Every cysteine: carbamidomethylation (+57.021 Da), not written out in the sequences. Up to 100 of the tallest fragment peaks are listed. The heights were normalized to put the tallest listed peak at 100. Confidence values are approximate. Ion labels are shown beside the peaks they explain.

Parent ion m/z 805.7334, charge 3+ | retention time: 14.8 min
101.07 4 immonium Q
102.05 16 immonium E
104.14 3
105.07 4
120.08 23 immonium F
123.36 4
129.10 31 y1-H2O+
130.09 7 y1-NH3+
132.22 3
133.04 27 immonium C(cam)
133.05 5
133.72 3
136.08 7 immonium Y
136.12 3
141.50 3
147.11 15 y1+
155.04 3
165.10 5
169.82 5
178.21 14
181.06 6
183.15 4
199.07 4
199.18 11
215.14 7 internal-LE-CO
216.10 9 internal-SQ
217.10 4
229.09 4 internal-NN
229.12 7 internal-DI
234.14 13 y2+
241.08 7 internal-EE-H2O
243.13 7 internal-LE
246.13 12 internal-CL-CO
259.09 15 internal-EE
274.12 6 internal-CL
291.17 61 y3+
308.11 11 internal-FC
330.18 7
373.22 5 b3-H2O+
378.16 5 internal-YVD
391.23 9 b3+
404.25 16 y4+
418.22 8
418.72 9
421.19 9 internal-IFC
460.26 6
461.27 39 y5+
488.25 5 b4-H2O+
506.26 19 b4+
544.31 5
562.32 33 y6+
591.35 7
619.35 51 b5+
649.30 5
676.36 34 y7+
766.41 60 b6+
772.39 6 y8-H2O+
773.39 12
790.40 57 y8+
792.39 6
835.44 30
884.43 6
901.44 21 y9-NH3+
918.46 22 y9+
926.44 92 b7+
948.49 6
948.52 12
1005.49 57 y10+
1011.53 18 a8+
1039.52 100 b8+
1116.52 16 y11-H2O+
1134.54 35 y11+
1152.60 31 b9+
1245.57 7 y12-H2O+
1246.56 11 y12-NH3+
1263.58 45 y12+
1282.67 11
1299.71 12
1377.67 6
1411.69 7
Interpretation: KYVDIFCLLEESQNNTGLGSK - 99%
Chemical formula: C105H167N27O36S | Mass error: -0.2 ppm | Bond coverage: 18 of 20 | Neutral mass: 2414.178 Da

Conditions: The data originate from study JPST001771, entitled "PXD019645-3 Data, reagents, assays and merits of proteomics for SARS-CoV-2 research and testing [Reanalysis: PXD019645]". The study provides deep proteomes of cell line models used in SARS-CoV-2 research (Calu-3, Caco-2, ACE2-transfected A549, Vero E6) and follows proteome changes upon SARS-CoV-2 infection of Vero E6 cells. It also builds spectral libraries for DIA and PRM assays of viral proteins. The sample: material: cells. Digest: trypsin. The instrument was Orbitrap Fusion Lumos.